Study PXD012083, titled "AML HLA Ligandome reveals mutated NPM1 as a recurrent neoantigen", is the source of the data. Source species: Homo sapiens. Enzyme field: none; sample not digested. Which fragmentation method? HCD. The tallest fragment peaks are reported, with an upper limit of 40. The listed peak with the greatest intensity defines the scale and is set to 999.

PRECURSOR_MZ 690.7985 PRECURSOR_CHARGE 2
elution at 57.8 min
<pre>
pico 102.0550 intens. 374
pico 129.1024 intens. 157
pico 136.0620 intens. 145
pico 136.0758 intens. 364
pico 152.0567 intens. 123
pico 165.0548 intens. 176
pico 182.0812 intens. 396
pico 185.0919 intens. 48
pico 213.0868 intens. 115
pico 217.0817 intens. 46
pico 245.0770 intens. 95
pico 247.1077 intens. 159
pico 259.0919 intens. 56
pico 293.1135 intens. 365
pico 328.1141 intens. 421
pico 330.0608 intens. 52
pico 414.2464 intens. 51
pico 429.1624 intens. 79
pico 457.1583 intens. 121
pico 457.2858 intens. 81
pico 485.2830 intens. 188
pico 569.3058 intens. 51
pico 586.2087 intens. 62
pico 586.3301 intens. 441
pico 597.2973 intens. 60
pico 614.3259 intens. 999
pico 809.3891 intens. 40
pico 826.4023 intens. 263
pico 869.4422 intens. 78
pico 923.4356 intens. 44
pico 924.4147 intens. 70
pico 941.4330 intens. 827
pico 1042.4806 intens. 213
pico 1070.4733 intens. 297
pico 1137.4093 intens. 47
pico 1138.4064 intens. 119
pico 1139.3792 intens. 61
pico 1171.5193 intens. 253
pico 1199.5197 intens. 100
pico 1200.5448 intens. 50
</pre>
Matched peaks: 182.08 y1+, 414.25 b4+, 485.28 b5+, 614.33 b6+, 826.40 b8+, 941.43 b9+, 1070.47 b10+, 1199.52 b11+, 293.11 y2-H2O+, 597.30 b6-NH3+, 924.41 b9-NH3+, 457.29 a5+, 586.33 a6+, 1042.48 a10+, 1171.52 a11+, 185.09 int(PD-CO), 213.09 int(PD), 217.08 int(DE-CO), 245.08 int(DE), 259.09 int(EE), 328.11 int(PDD), 457.16 int(EPDD), 102.06 imm(E), 136.08 imm(Y)
Putative peptide: RLSGAEPDDEEY, 0.99
Backbone bonds with an ion: 7 of 11; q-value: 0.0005; From protein: Vacuole membrane protein 1 (VMP1, Q96GC9); Protein's organism: Homo sapiens